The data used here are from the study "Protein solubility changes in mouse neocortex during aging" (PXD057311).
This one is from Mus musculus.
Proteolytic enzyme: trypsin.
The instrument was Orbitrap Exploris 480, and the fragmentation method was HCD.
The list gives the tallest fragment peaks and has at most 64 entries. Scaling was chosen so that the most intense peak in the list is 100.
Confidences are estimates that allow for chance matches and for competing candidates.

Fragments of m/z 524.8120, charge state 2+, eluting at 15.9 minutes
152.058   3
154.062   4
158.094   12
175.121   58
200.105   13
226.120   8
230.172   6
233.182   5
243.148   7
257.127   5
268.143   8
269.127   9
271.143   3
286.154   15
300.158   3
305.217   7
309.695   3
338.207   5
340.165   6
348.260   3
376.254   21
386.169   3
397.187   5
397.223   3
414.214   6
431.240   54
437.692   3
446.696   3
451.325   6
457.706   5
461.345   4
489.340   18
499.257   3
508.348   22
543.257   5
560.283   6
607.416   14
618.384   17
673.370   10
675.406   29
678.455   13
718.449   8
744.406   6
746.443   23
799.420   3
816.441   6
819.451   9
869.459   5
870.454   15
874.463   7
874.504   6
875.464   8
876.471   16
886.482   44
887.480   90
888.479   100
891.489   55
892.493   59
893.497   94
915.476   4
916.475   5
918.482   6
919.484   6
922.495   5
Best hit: [TMTpro]-AIEGAQR
Match probability: 0.99
Next best: -
Modified residues: a TMTpro tag on the N-terminus
Elemental formula: C38[13C]7H78N12[15N]2O14
Explained intensity: 31%
Bonds covered: 6 of 6
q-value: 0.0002
Organism: Mus musculus
Measured neutral mass: 1047.609 Da
Peak identities:
152.058   3 none
154.062   4 none
158.094   12 y1-NH3
175.121   58 y1
200.105   13 none
226.120   8 none
230.172   6 none
233.182   5 none
243.148   7 none
257.127   5 internal GAQ
268.143   8 none
269.127   9 none
271.143   3 none
286.154   15 y2-NH3
300.158   3 internal IEG
305.217   7 cleaved tag
309.695   3 none
338.207   5 none
340.165   6 none
348.260   3 a1
376.254   21 b1
386.169   3 internal EGAQ
397.187   5 none
397.223   3 none
414.214   6 y4-NH3
431.240   54 y4
437.692   3 none
446.696   3 none
451.325   6 none
457.706   5 none
461.345   4 a2
489.340   18 b2
499.257   3 none
508.348   22 none
543.257   5 y5-NH3
560.283   6 y5
607.416   14 none
618.384   17 b3
673.370   10 y6
675.406   29 b4
678.455   13 none
718.449   8 a5
744.406   6 none
746.443   23 b5
799.420   3 none
816.441   6 none
819.451   9 none
869.459   5 none
870.454   15 none
874.463   7 none
874.504   6 b6
875.464   8 none
876.471   16 none
886.482   44 none
887.480   90 none
888.479   100 none
891.489   55 none
892.493   59 none
893.497   94 none
915.476   4 none
916.475   5 none
918.482   6 none
919.484   6 none
922.495   5 none